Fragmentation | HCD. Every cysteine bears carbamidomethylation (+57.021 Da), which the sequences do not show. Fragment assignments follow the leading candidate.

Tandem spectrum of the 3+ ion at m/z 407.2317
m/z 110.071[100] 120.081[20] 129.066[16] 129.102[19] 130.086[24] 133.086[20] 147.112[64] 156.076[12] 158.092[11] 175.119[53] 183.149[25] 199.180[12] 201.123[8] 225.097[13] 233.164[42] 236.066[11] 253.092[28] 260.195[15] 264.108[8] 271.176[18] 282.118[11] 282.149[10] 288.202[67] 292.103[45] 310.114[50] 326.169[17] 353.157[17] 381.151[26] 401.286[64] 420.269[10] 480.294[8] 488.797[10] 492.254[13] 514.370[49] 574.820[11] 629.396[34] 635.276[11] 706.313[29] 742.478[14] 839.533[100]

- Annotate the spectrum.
  y1	175.119
y2	288.202
y3	401.286
y4	514.370
y5	629.396
y6	742.478
y7	839.533
y7^2	420.269
y8^2	488.797
y10^2	574.820
b2	129.066
b4	381.151
b7	706.313
y1-NH3	158.092
y2-NH3	271.176
a4	353.157
internal DH-CO	225.097
internal DH	253.092
internal GDH	310.114
internal PID	326.169
imm H	110.071

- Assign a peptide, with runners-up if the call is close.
  * AGDHPIDLLLR (prob. 99%)

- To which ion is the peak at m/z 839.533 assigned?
  At m/z 839.533 the ion is y7, which denotes the last 7 residues (PIDLLLR), charge 1+.

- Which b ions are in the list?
  b2, b4 and b7.

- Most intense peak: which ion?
  m/z 110.071 represents imm H, namely the immonium ion of histidine.

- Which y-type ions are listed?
  y1, y2, y3, y4, y5, y6, y7, y8 and y10.